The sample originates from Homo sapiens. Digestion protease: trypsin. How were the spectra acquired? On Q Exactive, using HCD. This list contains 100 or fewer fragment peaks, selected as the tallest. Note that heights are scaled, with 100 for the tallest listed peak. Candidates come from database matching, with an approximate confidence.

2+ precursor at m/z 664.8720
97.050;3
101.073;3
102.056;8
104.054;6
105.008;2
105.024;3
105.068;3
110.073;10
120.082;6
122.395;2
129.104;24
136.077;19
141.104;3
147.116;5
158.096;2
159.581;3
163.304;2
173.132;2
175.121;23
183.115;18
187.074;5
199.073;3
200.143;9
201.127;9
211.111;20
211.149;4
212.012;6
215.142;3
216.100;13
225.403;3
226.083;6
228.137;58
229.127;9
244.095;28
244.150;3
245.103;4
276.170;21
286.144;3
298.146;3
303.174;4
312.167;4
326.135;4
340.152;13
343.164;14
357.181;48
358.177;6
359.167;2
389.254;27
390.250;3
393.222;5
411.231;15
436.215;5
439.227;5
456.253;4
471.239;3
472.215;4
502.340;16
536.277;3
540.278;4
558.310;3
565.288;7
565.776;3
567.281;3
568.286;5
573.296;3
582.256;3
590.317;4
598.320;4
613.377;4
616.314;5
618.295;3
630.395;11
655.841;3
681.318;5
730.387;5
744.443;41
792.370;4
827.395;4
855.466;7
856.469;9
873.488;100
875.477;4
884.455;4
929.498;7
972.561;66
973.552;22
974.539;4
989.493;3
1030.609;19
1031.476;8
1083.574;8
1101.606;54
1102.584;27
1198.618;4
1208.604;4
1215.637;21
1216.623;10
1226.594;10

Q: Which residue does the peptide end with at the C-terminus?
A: Arginine (R).

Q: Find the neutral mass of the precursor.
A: 1327.729 Da, obtained as 2 × (m/z − 1.00728).

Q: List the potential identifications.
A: INEVENQILTR, very strong, 99%

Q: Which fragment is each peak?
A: 175.121 is y1+, 276.170 is y2+, 389.254 is y3+, 502.340 is y4+, 630.395 is y5+, 744.443 is y6+, 873.488 is y7+, 972.561 is y8+, 1101.606 is y9+, 1215.637 is y10+, 228.137 is b2+, 357.181 is b3+, 456.253 is b4+, 827.395 is b7+, 158.096 is y1-NH3+, 613.377 is y5-NH3+, 855.466 is y7-H2O+, 856.469 is y7-NH3+, 1198.618 is y10-NH3+, 211.111 is b2-NH3+, 340.152 is b3-NH3+, 439.227 is b4-NH3+, 567.281 is b5-H2O+, 681.318 is b6-H2O+, 200.143 is a2+, 215.142 is int(LT), 216.100 is int(NE-CO), 226.083 is int(NE-H2O), 244.095 is int(NE), 343.164 is int(NEV), 101.073 is imm. Q, 102.056 is imm. E